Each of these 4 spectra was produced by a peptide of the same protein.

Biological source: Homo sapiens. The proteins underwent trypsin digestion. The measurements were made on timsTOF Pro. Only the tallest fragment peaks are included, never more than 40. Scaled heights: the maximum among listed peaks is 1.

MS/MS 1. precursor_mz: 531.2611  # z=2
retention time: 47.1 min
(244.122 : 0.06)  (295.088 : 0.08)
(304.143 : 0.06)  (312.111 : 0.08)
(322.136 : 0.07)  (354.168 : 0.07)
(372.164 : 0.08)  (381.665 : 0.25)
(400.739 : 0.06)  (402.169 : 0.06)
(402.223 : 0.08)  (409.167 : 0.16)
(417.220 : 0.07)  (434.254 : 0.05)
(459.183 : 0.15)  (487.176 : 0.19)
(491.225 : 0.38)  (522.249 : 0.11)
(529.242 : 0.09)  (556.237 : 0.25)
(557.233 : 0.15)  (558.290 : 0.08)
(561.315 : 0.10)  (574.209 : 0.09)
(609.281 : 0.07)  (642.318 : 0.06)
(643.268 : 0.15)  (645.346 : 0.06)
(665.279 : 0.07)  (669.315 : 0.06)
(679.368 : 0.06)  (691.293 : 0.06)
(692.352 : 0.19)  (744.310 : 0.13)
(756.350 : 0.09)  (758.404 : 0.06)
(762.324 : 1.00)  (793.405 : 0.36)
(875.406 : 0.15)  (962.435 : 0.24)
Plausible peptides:
#1 VSLPC(pam)HFST [99%]
Fragment ions:
(244.122 : 0.06)(unknown)  (295.088 : 0.08)(unknown)
(304.143 : 0.06)(unknown)  (312.111 : 0.08)(int C(pam)H)
(322.136 : 0.07)(unknown)  (354.168 : 0.07)(y3)
(372.164 : 0.08)(int HFS)  (381.665 : 0.25)(y6^2+)
(400.739 : 0.06)(unknown)  (402.169 : 0.06)(unknown)
(402.223 : 0.08)(unknown)  (409.167 : 0.16)(int PC(pam)H)
(417.220 : 0.07)(unknown)  (434.254 : 0.05)(unknown)
(459.183 : 0.15)(int C(pam)HF)  (487.176 : 0.19)(unknown)
(491.225 : 0.38)(y4)  (522.249 : 0.11)(prec-18^2+)
(529.242 : 0.09)(unknown)  (556.237 : 0.25)(int PC(pam)HF)
(557.233 : 0.15)(unknown)  (558.290 : 0.08)(unknown)
(561.315 : 0.10)(unknown)  (574.209 : 0.09)(unknown)
(609.281 : 0.07)(unknown)  (642.318 : 0.06)(unknown)
(643.268 : 0.15)(int PC(pam)HFS)  (645.346 : 0.06)(unknown)
(665.279 : 0.07)(y5)  (669.315 : 0.06)(unknown)
(679.368 : 0.06)(unknown)  (691.293 : 0.06)(unknown)
(692.352 : 0.19)(unknown)  (744.310 : 0.13)(y6-18)
(756.350 : 0.09)(unknown)  (758.404 : 0.06)(unknown)
(762.324 : 1.00)(y6)  (793.405 : 0.36)(unknown)
(875.406 : 0.15)(y7)  (962.435 : 0.24)(y8)

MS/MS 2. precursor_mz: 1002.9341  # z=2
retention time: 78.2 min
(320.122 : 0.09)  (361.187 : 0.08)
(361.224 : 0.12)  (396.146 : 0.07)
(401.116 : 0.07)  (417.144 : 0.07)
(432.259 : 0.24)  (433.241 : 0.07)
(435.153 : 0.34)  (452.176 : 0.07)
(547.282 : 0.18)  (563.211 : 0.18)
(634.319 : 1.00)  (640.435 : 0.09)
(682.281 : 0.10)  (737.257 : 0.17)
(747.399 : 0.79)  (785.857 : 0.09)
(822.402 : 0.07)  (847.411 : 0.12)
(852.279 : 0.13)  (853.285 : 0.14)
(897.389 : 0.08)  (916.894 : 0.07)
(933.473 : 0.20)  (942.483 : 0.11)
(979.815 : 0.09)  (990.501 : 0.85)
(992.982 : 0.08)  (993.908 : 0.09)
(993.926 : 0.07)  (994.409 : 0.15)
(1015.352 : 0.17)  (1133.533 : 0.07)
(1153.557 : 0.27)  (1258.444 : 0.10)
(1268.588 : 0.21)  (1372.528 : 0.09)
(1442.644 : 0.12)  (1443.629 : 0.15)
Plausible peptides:
#1 N(deam)GFDQC(pam)DYGWLSDASVR [98%]
Fragment ions:
(320.122 : 0.09)(b3)  (361.187 : 0.08)(unknown)
(361.224 : 0.12)(y3)  (396.146 : 0.07)(unknown)
(401.116 : 0.07)(unknown)  (417.144 : 0.07)(b4-18)
(432.259 : 0.24)(y4)  (433.241 : 0.07)(unknown)
(435.153 : 0.34)(b4)  (452.176 : 0.07)(unknown)
(547.282 : 0.18)(y5)  (563.211 : 0.18)(b5)
(634.319 : 1.00)(y6)  (640.435 : 0.09)(unknown)
(682.281 : 0.10)(unknown)  (737.257 : 0.17)(b6)
(747.399 : 0.79)(y7)  (785.857 : 0.09)(y13^2+)
(822.402 : 0.07)(unknown)  (847.411 : 0.12)(unknown)
(852.279 : 0.13)(b7)  (853.285 : 0.14)(b7 M+1)
(897.389 : 0.08)(unknown)  (916.894 : 0.07)(y15^2+)
(933.473 : 0.20)(y8)  (942.483 : 0.11)(unknown)
(979.815 : 0.09)(unknown)  (990.501 : 0.85)(y9)
(992.982 : 0.08)(unknown)  (993.908 : 0.09)(unknown)
(993.926 : 0.07)(prec-18^2+)  (994.409 : 0.15)(prec-17^2+)
(1015.352 : 0.17)(b8)  (1133.533 : 0.07)(unknown)
(1153.557 : 0.27)(y10)  (1258.444 : 0.10)(b10)
(1268.588 : 0.21)(y11)  (1372.528 : 0.09)(unknown)
(1442.644 : 0.12)(y12)  (1443.629 : 0.15)(unknown)

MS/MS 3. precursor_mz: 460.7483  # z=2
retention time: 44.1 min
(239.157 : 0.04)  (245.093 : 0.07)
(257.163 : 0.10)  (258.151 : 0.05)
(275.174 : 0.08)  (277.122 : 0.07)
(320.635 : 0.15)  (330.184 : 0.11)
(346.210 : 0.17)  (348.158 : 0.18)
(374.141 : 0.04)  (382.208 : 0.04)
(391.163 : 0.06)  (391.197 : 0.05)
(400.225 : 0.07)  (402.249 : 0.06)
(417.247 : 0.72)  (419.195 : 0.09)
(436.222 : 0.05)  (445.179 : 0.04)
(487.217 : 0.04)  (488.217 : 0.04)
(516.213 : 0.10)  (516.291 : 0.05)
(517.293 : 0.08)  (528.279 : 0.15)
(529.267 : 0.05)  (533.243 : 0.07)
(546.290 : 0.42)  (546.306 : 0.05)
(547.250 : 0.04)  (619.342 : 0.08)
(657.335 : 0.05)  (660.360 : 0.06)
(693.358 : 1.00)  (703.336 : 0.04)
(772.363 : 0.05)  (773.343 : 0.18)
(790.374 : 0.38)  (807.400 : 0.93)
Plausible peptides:
#1 LNFEAAQK [99%]
Fragment ions:
(239.157 : 0.04)(unknown)  (245.093 : 0.07)(unknown)
(257.163 : 0.10)(y2-18)  (258.151 : 0.05)(unknown)
(275.174 : 0.08)(y2)  (277.122 : 0.07)(unknown)
(320.635 : 0.15)(unknown)  (330.184 : 0.11)(unknown)
(346.210 : 0.17)(y3)  (348.158 : 0.18)(int FEA)
(374.141 : 0.04)(unknown)  (382.208 : 0.04)(unknown)
(391.163 : 0.06)(int NFE)  (391.197 : 0.05)(unknown)
(400.225 : 0.07)(y4-17)  (402.249 : 0.06)(unknown)
(417.247 : 0.72)(y4)  (419.195 : 0.09)(int FEAA)
(436.222 : 0.05)(unknown)  (445.179 : 0.04)(unknown)
(487.217 : 0.04)(b4-17)  (488.217 : 0.04)(unknown)
(516.213 : 0.10)(unknown)  (516.291 : 0.05)(unknown)
(517.293 : 0.08)(unknown)  (528.279 : 0.15)(y5-18)
(529.267 : 0.05)(y5-17)  (533.243 : 0.07)(unknown)
(546.290 : 0.42)(y5)  (546.306 : 0.05)(unknown)
(547.250 : 0.04)(unknown)  (619.342 : 0.08)(unknown)
(657.335 : 0.05)(unknown)  (660.360 : 0.06)(unknown)
(693.358 : 1.00)(y6)  (703.336 : 0.04)(unknown)
(772.363 : 0.05)(unknown)  (773.343 : 0.18)(unknown)
(790.374 : 0.38)(y7-17)  (807.400 : 0.93)(y7)

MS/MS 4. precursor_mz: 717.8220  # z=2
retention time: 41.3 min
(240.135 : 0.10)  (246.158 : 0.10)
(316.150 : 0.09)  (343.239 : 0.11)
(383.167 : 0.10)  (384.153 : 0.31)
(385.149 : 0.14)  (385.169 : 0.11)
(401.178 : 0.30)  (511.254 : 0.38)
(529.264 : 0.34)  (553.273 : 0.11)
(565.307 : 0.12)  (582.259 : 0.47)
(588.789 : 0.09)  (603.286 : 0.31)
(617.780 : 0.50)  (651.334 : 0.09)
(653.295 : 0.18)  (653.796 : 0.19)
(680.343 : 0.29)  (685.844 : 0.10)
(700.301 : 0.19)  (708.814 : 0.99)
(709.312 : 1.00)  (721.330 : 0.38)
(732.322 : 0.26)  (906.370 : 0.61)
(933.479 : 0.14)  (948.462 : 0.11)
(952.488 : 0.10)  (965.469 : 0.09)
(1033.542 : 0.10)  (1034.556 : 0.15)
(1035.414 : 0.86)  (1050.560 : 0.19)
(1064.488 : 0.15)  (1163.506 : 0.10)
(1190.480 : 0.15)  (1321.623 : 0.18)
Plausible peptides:
#1 EAAKEC(pam)ENQDAR [99%]
Fragment ions:
(240.135 : 0.10)(unknown)  (246.158 : 0.10)(y2)
(316.150 : 0.09)(unknown)  (343.239 : 0.11)(unknown)
(383.167 : 0.10)(unknown)  (384.153 : 0.31)(unknown)
(385.149 : 0.14)(unknown)  (385.169 : 0.11)(unknown)
(401.178 : 0.30)(unknown)  (511.254 : 0.38)(b5-18)
(529.264 : 0.34)(b5)  (553.273 : 0.11)(unknown)
(565.307 : 0.12)(unknown)  (582.259 : 0.47)(y9^2+)
(588.789 : 0.09)(unknown)  (603.286 : 0.31)(y5)
(617.780 : 0.50)(y10^2+)  (651.334 : 0.09)(unknown)
(653.295 : 0.18)(y11^2+)  (653.796 : 0.19)(y11^2+ M+1)
(680.343 : 0.29)(unknown)  (685.844 : 0.10)(unknown)
(700.301 : 0.19)(unknown)  (708.814 : 0.99)(prec-18^2+)
(709.312 : 1.00)(prec-17^2+)  (721.330 : 0.38)(unknown)
(732.322 : 0.26)(y6)  (906.370 : 0.61)(y7)
(933.479 : 0.14)(unknown)  (948.462 : 0.11)(unknown)
(952.488 : 0.10)(unknown)  (965.469 : 0.09)(unknown)
(1033.542 : 0.10)(unknown)  (1034.556 : 0.15)(unknown)
(1035.414 : 0.86)(y8)  (1050.560 : 0.19)(unknown)
(1064.488 : 0.15)(unknown)  (1163.506 : 0.10)(y9)
(1190.480 : 0.15)(unknown)  (1321.623 : 0.18)(unknown)

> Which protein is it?
Versican core protein (VCAN, P13611).